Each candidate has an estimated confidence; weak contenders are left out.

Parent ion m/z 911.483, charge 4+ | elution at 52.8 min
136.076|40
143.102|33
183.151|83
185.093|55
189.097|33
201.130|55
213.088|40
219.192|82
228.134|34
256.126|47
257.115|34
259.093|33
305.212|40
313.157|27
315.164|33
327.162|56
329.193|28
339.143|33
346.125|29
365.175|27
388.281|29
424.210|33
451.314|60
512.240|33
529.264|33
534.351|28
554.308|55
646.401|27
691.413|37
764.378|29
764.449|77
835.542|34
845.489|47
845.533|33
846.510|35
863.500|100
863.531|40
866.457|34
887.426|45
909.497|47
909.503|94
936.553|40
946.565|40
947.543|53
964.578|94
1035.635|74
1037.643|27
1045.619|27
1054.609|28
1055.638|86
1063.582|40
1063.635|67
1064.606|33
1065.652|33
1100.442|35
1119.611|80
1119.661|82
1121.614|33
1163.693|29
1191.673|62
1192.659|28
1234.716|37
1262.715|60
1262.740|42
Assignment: [Acetyl]-AAAAARPIVTVQALEGDMATDSAATVPLPDVM[Oxidation]K[iTRAQ8plex] [90%]
Mods: acetylation on the N-terminus, oxidation on M32 and an iTRAQ 8-plex tag on K33; Molecular formula: C150[13C]7H264N41[15N]O52S2; Calculated mass: 3641.8951 Da; Matched intensity: 45%; Bonds covered: 12 of 32; Measured neutral mass: 3641.903 Da; Order not shown by the fragments: A1-A2, A5-R6, P7-I8, T10-V11, L14-V26, P27-L28, P29-M32
Assignments: 451.31 = y1, 909.50 = y5, 1119.66 = y7, 185.09 = b2, 256.13 = b3, 327.16 = b4, 554.31 = b6, 764.45 = b8, 863.50 = b9, 1063.64 = b11, 1191.67 = b12, 1262.72 = b13, 534.35 = y2-CH4SO, 1055.64 = y7-CH4SO, 909.50 = y15-H2O++, 845.49 = b9-H2O, 946.57 = b10-H2O, 947.54 = b10-NH3, 1045.62 = b11-H2O, 228.13 = a3, 1035.64 = a11, 1163.69 = a12, 305.21 = whole tag

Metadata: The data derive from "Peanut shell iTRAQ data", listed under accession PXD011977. Source organism: Arachis hypogaea. Sample details: run type: fraction series; material: shell; extract: high-pH reversed-phase peptide fraction; itraq channels: mixed treatment conditions. Proteins were subjected to digestion with trypsin. Spectrometer: TripleTOF 5600.